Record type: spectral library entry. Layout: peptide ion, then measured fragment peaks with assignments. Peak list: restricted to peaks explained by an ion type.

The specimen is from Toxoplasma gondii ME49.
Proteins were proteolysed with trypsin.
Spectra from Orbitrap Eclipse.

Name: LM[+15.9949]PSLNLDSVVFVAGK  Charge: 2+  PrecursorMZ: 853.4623
m=120.0808 i=0.114 (immonium F)
m=147.1131 i=0.063 (y1)
m=185.0916 i=0.070 (int(PS))
m=186.1236 i=0.050 (y2-H2O)
m=204.1347 i=0.098 (y2)
m=261.1270 i=0.216 (b2)
m=275.1712 i=0.170 (y3)
m=280.1673 i=0.062 (int(PSL-H2O))
m=298.1761 i=0.066 (int(PSL))
m=374.2404 i=0.077 (y4)
m=521.3085 i=0.163 (y5)
m=525.3050 i=0.070 (int(PSLNL))
m=620.3765 i=0.115 (y6)
m=640.3339 i=0.118 (int(PSLNLD))
m=719.4479 i=0.064 (y7)
m=723.4064 i=0.767 (y14++)
m=806.4780 i=0.104 (y8)
m=921.5038 i=0.275 (y9)
m=1034.5863 i=0.204 (y10)
m=1148.6351 i=0.333 (y11)
m=1261.7195 i=0.200 (y12)
m=1348.7439 i=0.120 (y13)
m=1445.8031 i=1.000 (y14)
Probability correct: 99%

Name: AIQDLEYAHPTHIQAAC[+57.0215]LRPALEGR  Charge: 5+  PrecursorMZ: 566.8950
m=110.0710 i=0.262 (immonium H)
m=136.0754 i=0.078 (immonium Y)
m=157.1335 i=0.882 (a2)
m=175.1195 i=0.073 (y1)
m=185.1288 i=0.172 (b2)
m=201.1235 i=0.219 (int(DL-CO))
m=209.1035 i=0.092 (int(AH))
m=229.1186 i=0.067 (int(DL))
m=232.1404 i=0.182 (y2)
m=235.1184 i=0.085 (int(HP))
m=244.0934 i=0.106 (int(QD))
m=357.1796 i=0.064 (int(IQD))
m=372.1679 i=0.118 (int(YAH))
m=501.2101 i=0.061 (int(EYAH))
m=531.2905 i=0.153 (y14+++)
m=564.9731 i=0.065 (y15+++)
m=571.8079 i=0.092 (y10++)
m=597.3215 i=0.420 (y16+++)
m=607.3273 i=0.339 (y11++)
m=642.3561 i=0.127 (y6)
m=643.0076 i=0.184 (y17+++)
m=662.8420 i=0.070 (y12-NH3++)
m=666.6876 i=0.104 (y18+++)
m=667.0215 i=0.164 (y18+++ isotope)
m=671.3569 i=0.589 (y12++)
m=721.0411 i=0.254 (y19+++)
m=727.8987 i=0.344 (y13++)
m=764.0566 i=0.193 (y20+++)
m=764.3901 i=0.448 (y20+++ isotope)
m=796.4272 i=0.208 (y14++)
m=801.7504 i=0.121 (y21+++)
m=840.0897 i=0.099 (y22+++)
m=840.4171 i=0.176 (y22+++ isotope)
m=846.9514 i=0.117 (y15++)
m=847.4506 i=0.141 (y15++ isotope)
m=886.9692 i=0.080 (y16-NH3++)
m=895.4767 i=1.000 (y16++)
m=964.0088 i=0.061 (y17++)
Probability correct: 99%